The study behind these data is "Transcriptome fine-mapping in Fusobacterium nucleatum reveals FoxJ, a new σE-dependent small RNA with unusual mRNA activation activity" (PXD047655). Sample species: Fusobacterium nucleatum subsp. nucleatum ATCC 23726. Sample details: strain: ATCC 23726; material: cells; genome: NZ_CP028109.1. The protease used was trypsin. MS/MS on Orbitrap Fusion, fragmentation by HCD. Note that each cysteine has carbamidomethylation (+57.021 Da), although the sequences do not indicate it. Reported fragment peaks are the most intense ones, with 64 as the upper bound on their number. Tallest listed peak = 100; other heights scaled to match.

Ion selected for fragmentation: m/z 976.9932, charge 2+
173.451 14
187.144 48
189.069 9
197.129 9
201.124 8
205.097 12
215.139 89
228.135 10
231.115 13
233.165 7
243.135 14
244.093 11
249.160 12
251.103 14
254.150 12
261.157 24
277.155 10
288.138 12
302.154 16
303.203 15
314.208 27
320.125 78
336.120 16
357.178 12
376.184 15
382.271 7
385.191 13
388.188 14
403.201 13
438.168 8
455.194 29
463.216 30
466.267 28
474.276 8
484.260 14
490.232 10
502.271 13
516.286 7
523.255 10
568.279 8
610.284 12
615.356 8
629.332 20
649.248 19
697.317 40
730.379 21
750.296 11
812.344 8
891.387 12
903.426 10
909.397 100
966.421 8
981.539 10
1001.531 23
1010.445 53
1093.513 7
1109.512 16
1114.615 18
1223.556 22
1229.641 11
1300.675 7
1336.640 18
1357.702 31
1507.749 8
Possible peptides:
1. FGDYLGADLGTLTYYGVK, probability 0.90
Mods: none
Chemical formula: C92H133N19O28
Precursor mass error: +7.7 ppm
Backbone bonds with an ion: 11 of 17
Species: Fusobacterium nucleatum
Precursor neutral mass: 1951.972 Da
Residues the ladder does not order: F1-G2, Y4-L5, G10-L12, G16-K18
Assignments: 303.20 is y(3) +GVK | 466.27 is y(4) +Y | 629.33 is y(5) +Y | 730.38 is y(6) +T | 1001.53 is y(9) +GTL | 1114.62 is y(10) +L | 1229.64 is y(11) +D | 1300.68 is y(12) +A | 1357.70 is y(13) +G | 205.10 is b(2) +FG | 320.13 is b(3) +D | 244.09 is int. GAD | 336.12 is int. GDY | 357.18 is int. LGAD